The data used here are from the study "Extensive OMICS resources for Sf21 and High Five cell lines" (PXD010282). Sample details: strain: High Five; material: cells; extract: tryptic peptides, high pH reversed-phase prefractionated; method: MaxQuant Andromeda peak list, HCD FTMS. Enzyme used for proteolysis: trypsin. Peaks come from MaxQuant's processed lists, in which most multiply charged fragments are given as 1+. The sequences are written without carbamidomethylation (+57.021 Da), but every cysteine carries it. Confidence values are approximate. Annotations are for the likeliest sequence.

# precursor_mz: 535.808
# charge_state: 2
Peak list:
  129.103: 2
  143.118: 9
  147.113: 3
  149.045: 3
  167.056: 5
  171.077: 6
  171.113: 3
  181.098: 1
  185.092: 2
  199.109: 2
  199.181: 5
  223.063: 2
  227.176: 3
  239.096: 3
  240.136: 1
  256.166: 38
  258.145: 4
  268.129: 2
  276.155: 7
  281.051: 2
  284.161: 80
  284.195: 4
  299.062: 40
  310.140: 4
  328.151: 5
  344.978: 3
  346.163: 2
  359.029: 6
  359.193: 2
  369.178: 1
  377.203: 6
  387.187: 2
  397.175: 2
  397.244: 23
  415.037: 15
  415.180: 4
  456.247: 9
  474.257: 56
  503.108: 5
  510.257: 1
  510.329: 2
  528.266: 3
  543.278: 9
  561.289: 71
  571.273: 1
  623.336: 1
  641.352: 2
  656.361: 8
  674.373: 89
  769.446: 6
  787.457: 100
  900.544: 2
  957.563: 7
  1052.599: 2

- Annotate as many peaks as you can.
  y1 +K = 147.113 | y2 +E = 276.155 | y3 +T = 377.203 | y4 +P = 474.257 | y5 +S = 561.289 | y6 +L = 674.373 | y7 +L = 787.457 | y8 +L = 900.544 | y9 +G = 957.563 | b2 +(+42.01)-AG = 171.077 | b3 +L = 284.161 | b4 +L = 397.244 | b5 +L = 510.329 | y1-H2O = 129.103 | y2-H2O = 258.145 | y3-H2O = 359.193 | y4-H2O = 456.247 | y5-H2O = 543.278 | y6-H2O = 656.361 | y7-H2O = 769.446 | a3 = 256.166 | int(GL-CO) = 143.118 | int(GL) = 171.113 | int(PT-H2O) = 181.098 | int(SP) = 185.092 | int(PT) = 199.109 | int(LL-CO) = 199.181 | int(LL) = 227.176 | int(GLL) = 284.195 | int(PTE-H2O) = 310.140 | int(PTE) = 328.151 | int(SPTE) = 415.180

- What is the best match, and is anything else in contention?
  1. (+42.01)-AGLLLSPTEK, 0.99

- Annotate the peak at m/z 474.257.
  The annotation at m/z 474.257 is y4, which stands for the last 4 residues (PTEK), charge 1+.

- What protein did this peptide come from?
  Ribosomal RNA-processing protein 42 (LOC118273322, A0A9R0DAE0, Spodoptera frugiperda), residues 2 to 11 (other genes whose proteins hold it: 2).

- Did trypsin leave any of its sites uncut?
  None present.

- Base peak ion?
  m/z 787.457 is assigned as y7, that is, the last 7 residues (LLSPTEK), charge 1+.